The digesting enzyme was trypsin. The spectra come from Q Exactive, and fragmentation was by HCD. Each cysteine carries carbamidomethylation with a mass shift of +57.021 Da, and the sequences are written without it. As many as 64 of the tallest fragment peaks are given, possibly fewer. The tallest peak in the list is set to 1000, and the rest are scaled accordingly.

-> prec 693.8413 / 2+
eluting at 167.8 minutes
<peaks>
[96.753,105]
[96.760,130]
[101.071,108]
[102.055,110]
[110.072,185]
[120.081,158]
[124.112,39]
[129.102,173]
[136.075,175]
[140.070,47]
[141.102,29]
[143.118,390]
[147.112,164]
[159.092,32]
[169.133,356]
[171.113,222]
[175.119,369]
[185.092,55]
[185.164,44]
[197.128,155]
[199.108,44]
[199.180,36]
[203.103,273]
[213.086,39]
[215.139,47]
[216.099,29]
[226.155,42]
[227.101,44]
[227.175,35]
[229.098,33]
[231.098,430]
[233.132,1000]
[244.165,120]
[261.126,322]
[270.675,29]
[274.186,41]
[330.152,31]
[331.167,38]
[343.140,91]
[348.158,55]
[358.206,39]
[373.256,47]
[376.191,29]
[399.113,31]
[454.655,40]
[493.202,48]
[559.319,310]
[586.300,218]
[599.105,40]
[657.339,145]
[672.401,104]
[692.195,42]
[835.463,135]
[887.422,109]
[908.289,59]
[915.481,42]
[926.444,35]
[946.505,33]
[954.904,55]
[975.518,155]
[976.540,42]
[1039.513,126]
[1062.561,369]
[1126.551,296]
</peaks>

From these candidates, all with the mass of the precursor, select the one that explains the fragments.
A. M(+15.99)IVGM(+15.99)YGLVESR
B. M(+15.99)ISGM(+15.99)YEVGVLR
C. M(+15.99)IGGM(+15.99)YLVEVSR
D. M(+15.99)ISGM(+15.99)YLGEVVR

D.

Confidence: 99%
Annotation:
102.06,Imm-E
136.08,Imm-Y
175.12,y1
197.13,b2-CH4SO
233.13,a2
261.13,b2
274.19,y2
330.15,b3-H2O
348.16,b3
373.26,y3
559.32,y5
672.40,y6
835.46,y7
975.52,y9-CH4SO
1039.51,y9
1062.56,y10-CH4SO
1126.55,y10